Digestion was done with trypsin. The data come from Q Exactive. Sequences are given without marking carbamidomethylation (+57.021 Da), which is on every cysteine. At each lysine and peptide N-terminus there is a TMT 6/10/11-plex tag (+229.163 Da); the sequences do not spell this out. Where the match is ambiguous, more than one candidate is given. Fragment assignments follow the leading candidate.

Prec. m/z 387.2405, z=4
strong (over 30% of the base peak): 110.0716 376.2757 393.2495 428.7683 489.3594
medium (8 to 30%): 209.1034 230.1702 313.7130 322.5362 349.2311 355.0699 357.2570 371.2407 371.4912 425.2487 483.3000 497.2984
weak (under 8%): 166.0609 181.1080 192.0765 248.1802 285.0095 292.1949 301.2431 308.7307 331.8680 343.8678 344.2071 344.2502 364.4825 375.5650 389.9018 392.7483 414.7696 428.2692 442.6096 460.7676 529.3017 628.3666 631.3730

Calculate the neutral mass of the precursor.
The neutral mass is 1544.933 Da, from (m/z − 1.00728) × 4.

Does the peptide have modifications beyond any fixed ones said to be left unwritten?
Yes - oxidation on M1.

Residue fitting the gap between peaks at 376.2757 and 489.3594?
The peaks are 113.0837 apart, matching leucine or isoleucine (L/I) with residue mass 113.0841.

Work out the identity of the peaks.
376.2757 -> y1, 489.3594 -> y2, 313.7130 -> y3++, 349.2311 -> y4++, 425.2487 -> b3++, 460.7676 -> b4++, 529.3017 -> b5++, 371.2407 -> precursor-CH4SO++++, 181.1080 -> internal-AH-CO, 209.1034 -> internal-AH, 110.0716 -> imm(H), 230.1702 -> whole tag, 371.4912 -> precursor-CH4SO++++ isotope

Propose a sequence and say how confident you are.
M[Oxidation]KDAHLK (0.98)

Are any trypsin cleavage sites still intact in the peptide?
The sequence shows 1: after K2.

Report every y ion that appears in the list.
y1, y2, y3 and y4.

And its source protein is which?
Complement component C9 (C9, Q3MHN2), residues 489 to 495.

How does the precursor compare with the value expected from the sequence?
theoretical_mz=387.2402; error=+0.8 ppm.